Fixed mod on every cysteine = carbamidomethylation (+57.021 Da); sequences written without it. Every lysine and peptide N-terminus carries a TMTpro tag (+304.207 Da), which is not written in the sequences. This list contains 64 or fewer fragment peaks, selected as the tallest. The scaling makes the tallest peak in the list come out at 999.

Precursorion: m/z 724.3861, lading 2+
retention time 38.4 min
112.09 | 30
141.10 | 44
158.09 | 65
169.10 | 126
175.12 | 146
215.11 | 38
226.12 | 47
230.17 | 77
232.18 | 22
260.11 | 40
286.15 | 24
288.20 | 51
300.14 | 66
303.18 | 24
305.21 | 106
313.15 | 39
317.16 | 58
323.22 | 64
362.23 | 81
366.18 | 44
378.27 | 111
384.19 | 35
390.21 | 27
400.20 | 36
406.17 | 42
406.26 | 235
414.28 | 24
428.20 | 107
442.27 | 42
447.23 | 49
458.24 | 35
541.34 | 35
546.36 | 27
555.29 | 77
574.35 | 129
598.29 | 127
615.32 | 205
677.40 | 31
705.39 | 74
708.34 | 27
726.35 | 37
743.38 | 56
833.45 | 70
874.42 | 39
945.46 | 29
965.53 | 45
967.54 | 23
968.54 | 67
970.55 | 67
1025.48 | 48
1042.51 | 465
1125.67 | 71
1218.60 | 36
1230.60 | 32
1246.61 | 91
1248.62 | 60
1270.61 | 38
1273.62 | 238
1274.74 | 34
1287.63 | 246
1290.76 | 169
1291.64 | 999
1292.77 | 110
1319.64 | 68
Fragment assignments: y(1)+ +R = 175.12, y(3)+ +AG = 303.18, y(4)+ +S = 390.21, y(5)+ +G = 447.23, y(7)+ +PA = 615.32, y(8)+ +Q = 743.38, y(9)+ +M = 874.42, y(10)+ +A = 945.46, y(11)+ +P = 1042.51, b(1)+ +T = 406.26, b(3)+ +PA = 574.35, b(4)+ +M = 705.39, b(5)+ +Q = 833.45, y(1)-NH3+ = 158.09, y(2)-NH3+ = 215.11, y(3)-NH3+ = 286.15, y(7)-NH3+ = 598.29, y(8)-NH3+ = 726.35, y(11)-NH3+ = 1025.48, a(1)+ = 378.27, a(3)+ = 546.36, a(4)+ = 677.40, internal PAG = 226.12, internal PAM = 300.14, internal PAGS = 313.15, internal PAGSA = 384.19, internal PAMQ = 428.20, immonium R-NH3 = 112.09, cleaved tag = 305.21
Peptide: TPAMQPAGSAGR 99%
Elemental formula: C54[13C]7H103N17[15N]2O19S; Mass error: +0.2 ppm; Measured neutral mass: 1446.758 Da; Residues whose order the peaks leave open: P6-A7, A10-G11

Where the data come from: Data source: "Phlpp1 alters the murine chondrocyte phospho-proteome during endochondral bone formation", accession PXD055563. Source organism: Mus musculus. Enzymatic digestion was performed using trypsin. Acquisition instrument: Orbitrap Fusion Lumos.